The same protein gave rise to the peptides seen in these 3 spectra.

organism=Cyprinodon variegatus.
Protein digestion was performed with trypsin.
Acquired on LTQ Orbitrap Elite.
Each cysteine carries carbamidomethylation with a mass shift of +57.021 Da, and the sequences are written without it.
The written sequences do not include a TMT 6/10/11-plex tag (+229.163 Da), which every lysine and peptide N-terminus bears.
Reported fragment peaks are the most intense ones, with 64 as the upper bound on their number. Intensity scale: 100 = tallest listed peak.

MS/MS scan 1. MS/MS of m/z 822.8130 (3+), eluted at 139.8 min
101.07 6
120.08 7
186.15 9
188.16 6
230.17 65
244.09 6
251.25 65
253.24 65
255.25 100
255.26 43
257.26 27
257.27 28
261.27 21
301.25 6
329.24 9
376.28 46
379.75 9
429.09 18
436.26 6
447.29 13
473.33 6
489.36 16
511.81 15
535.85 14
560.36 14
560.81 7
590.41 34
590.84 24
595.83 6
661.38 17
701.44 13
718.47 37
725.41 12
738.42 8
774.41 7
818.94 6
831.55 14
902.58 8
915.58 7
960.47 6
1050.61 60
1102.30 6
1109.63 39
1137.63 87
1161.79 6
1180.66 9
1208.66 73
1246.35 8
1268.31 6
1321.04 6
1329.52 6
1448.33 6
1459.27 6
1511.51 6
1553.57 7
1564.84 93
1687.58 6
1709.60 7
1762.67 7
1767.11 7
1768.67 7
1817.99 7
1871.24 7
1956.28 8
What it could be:
- KGNYESALQDAIQTIK, very high, 99%
What each peak is: 101.07 = imm(Q); 230.17 = tag ion; 244.09 = int QD; 376.28 = y_1; 379.75 = b_3^2+; 489.36 = y_2; 560.81 = b_6-NH3^2+; 590.41 = y_3; 595.83 = b_7-H2O^2+; 661.38 = b_8^2+; 701.44 = y_4-NH3; 718.47 = y_4; 725.41 = b_9^2+; 774.41 = b_10-NH3^2+; 831.55 = y_5; 902.58 = y_6; 1050.61 = b_5; 1109.63 = a_6; 1137.63 = b_6; 1208.66 = b_7; 1564.84 = b_10

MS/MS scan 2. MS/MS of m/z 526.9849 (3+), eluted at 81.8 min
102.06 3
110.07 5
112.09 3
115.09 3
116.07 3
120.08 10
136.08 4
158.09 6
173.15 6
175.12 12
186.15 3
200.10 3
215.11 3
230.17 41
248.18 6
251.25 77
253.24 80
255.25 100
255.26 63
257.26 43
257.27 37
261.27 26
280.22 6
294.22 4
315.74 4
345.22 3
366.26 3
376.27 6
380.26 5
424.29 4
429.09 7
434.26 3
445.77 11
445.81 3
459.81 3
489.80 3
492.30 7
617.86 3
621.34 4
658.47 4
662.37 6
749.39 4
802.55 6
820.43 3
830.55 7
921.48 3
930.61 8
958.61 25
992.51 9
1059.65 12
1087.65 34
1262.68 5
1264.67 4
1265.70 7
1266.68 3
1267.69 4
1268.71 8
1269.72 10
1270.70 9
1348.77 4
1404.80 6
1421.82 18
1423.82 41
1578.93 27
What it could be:
- KATAQEFLGR, very high, 99%
What each peak is: 102.06 = imm(E); 112.09 = imm(R-NH3); 120.08 = imm(F); 158.09 = y_1-NH3; 175.12 = y_1; 215.11 = y_2-NH3; 230.17 = tag ion; 294.22 = b_1^2+; 345.22 = y_3; 380.26 = b_3^2+; 492.30 = y_4; 617.86 = b_7^2+; 621.34 = y_5; 658.47 = b_2; 749.39 = y_6; 802.55 = a_4; 820.43 = y_7; 830.55 = b_4; 921.48 = y_8; 930.61 = a_5; 958.61 = b_5; 992.51 = y_9; 1059.65 = a_6; 1087.65 = b_6; 1578.93 = precursor

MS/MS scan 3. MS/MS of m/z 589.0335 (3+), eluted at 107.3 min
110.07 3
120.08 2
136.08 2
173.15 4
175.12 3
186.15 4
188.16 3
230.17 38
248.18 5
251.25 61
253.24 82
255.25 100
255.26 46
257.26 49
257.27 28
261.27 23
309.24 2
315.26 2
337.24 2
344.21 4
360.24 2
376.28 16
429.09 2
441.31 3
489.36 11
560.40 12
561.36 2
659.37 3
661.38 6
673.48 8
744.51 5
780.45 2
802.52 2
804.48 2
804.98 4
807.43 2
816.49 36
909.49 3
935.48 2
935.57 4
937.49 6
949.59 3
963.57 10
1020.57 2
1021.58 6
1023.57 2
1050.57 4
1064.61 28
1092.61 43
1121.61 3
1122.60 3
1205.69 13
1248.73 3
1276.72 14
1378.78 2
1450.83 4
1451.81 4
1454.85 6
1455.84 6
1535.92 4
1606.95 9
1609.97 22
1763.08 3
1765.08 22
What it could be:
- NKDFELALK, very high, 99%
What each peak is: 120.08 = imm(F); 230.17 = tag ion; 337.24 = y_4^2+; 344.21 = b_1; 376.28 = y_1; 489.36 = y_2; 560.40 = y_3; 673.48 = y_4; 802.52 = y_5; 816.49 = b_3; 935.57 = a_4; 949.59 = y_6; 963.57 = b_4; 1064.61 = y_7; 1092.61 = b_5; 1205.69 = b_6; 1248.73 = a_7; 1276.72 = b_7; 1765.08 = precursor

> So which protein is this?
Stress-induced-phosphoprotein 1 (A0A3Q2DAR3).

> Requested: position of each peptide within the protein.
KGNYESALQDAIQTIK (51-66), KATAQEFLGR (78-87), NKDFELALK (238-246).

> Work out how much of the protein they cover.
They account for 35 of the protein's 543 residues (6%).